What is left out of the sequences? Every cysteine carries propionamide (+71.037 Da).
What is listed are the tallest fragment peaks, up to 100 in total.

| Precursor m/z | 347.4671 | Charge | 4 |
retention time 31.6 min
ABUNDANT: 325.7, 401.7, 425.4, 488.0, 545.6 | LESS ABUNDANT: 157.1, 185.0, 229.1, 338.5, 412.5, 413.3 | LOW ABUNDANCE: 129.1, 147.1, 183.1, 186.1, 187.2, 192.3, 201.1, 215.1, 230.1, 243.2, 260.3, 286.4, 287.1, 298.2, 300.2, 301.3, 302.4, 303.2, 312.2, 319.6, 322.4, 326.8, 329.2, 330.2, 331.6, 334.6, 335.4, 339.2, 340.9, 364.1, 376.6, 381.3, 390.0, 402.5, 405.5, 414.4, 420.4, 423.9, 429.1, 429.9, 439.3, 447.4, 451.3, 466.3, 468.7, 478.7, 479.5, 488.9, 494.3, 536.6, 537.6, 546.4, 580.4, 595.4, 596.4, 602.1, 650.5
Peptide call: LAIDPVKPVGHLK, probability 99%
Calculated monoisotopic mass: 1385.8395 Da | Precursor mass error: -0.1 ppm | Cleavages seen: 5 of 12 | Measured neutral mass: 1385.839 Da
Assignments:
a2	157.1
b2	185.0
y6 2+ or y9 3+	325.7
y7 2+	390.0
y11 3+	401.7
y12 3+	425.4
y9 2+	488.0
y10 2+	545.6

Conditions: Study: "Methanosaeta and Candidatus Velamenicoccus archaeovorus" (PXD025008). Experimental condition: run type: fraction series; organism: Methanosaeta and Candidatus Velamenicoccus archaeovorus (enrichment culture); material: cells; medium: methanogenic medium with limonene as carbon source; fraction: gel slice 10. The protease here was trypsin. The spectra come from LTQ Orbitrap Velos, and fragmentation was by CID. Expect fragment mass errors of up to 0.5 m/z.